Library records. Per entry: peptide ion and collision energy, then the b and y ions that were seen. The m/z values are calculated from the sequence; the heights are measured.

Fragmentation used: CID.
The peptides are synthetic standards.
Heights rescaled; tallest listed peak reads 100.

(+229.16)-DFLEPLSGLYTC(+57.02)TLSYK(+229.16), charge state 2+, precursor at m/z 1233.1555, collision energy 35
(1974.046 4)[y15] (1926.972 2)[b15] (1860.961 12)[y14] (1839.940 7)[b14] (1731.919 97)[y13] (1726.856 2)[b13] (1634.866 4)[y12] (1625.808 2)[b12] (1521.782 22)[y11] (1465.778 5)[b11]
(1434.750 26)[y10] (1377.729 7)[y9] (1364.730 12)[b10] (1264.645 24)[y8] (1201.667 21)[b9] (1101.581 25)[y7] (1088.583 11)[b8] (1031.561 14)[b7] (1000.534 13)[y6] (944.529 18)[b6]
(866.463 2)[y13++] (840.503 8)[y5] (831.445 9)[b5] (817.937 5)[y12++] (739.455 8)[y4] (734.392 100)[b4] (626.371 16)[y3] (605.350 31)[b3] (539.339 10)[y2] (492.266 23)[b2]
(376.276 8)[y1] (345.197 5)[b1]

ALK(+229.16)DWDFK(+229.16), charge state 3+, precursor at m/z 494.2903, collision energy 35
(843.493 2)[b5] (824.450 3)[y4] (657.413 24)[b4] (648.871 35)[y6++] (638.371 100)[y3] (553.298 15)[b7++] (542.386 24)[b3] (523.344 78)[y2] (479.763 60)[b6++] (470.242 16)[y5++]
(422.250 67)[b5++] (412.729 16)[y4++] (376.276 52)[y1] (329.210 6)[b4++] (319.689 1)[y3++] (271.697 2)[b3++] (262.176 1)[y2++] (185.128 4)[b2]

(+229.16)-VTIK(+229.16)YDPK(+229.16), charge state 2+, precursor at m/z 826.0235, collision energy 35
(1322.808 2)[y7] (1178.719 100)[b6] (1108.677 2)[y5] (1063.692 2)[b5] (900.628 3)[b4] (751.419 1)[y4] (661.908 10)[y7++] (589.863 29)[b6++] (473.328 94)[y2] (430.286 1)[b2]
(376.276 5)[y1] (329.239 1)[b1]

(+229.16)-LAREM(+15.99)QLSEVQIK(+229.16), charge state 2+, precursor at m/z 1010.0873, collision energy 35
(1643.899 67)[b12] (1402.756 33)[b10] (1303.688 67)[b9] (974.529 67)[b6] (932.561 100)[y6] (845.529 33)[y5] (822.453 33)[b12++] (765.911 67)[b11++] (716.487 67)[y4] (617.418 67)[y3]
(489.360 67)[y2] (376.276 100)[y1]

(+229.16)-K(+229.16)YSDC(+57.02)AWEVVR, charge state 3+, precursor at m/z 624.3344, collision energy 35
(1284.568 4)[y10] (1183.618 1)[b6] (1121.504 3)[y9] (1034.472 3)[y8] (952.550 2)[b4] (919.445 37)[y7] (848.942 17)[b10++] (799.408 51)[b9++] (759.415 6)[y6] (750.491 100)[b2]
(688.378 8)[y5] (685.352 15)[b7++] (592.313 19)[b6++] (587.428 2)[b1] (556.794 12)[b5++] (502.298 4)[y4] (476.779 87)[b4++] (419.265 6)[b3++] (375.749 4)[b2++] (373.256 13)[y3]
(294.218 6)[b1++]

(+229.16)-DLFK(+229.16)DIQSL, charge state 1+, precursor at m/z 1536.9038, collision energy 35
(1405.809 19)[b8] (1318.777 49)[b7] (1192.714 46)[y8] (1190.719 31)[b6] (1079.630 8)[y7] (1077.635 100)[b5] (962.608 18)[b4] (932.561 7)[y6] (605.350 3)[b3]

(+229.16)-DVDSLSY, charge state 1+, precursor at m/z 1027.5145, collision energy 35
(846.441 100)[b6] (759.409 73)[b5] (646.325 45)[b4] (559.292 97)[b3] (444.266 12)[b2] (345.197 14)[b1]

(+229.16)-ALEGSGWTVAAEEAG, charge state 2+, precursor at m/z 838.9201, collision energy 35
(1401.721 15)[b12] (1376.633 5)[y14] (1272.679 50)[b11] (1263.549 5)[y13] (1201.641 45)[b10] (1130.604 100)[b9] (1077.485 10)[y11] (1031.536 20)[b8] (930.488 45)[b7] (747.352 40)[y8]
(744.409 30)[b6] (687.387 15)[b5] (646.304 15)[y7] (600.355 15)[b4] (547.236 25)[y6] (543.334 10)[b3] (476.199 5)[y5] (414.291 5)[b2] (405.162 5)[y4] (301.207 5)[b1]

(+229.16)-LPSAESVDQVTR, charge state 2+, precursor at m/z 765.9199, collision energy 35
(1356.721 2)[b11] (1255.673 3)[b10] (1188.585 100)[y11] (1156.605 4)[b9] (1091.533 4)[y10] (1028.546 39)[b8] (1004.501 4)[y9] (933.464 3)[y8] (913.519 5)[b7] (814.451 4)[b6]
(804.421 11)[y7] (727.419 10)[b5] (717.389 2)[y6] (618.321 3)[y5] (598.376 3)[b4] (594.796 2)[y11++] (527.339 3)[b3] (503.294 39)[y4] (375.235 2)[y3] (343.254 35)[b1]

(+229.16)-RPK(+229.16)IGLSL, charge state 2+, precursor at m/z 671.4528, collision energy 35
(1123.772 5)[b6] (1010.688 4)[b5] (956.634 100)[y7] (953.666 2)[b4] (859.581 2)[y6] (840.582 2)[b3] (605.905 45)[b7++] (562.389 49)[b6++] (505.847 27)[b5++] (483.324 2)[b2]
(478.821 1)[y7++] (477.337 9)[b4++] (386.271 39)[b1] (219.134 2)[y2]

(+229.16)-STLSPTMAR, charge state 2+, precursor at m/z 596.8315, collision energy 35
(1018.544 6)[b8] (947.507 3)[b7] (876.461 3)[y8] (816.466 12)[b6] (775.413 2)[y7] (662.329 3)[y6] (618.366 6)[b4] (575.297 100)[y5] (531.334 6)[b3] (418.250 2)[b2]
(377.197 4)[y3] (317.202 2)[b1] (175.119 2)[y1]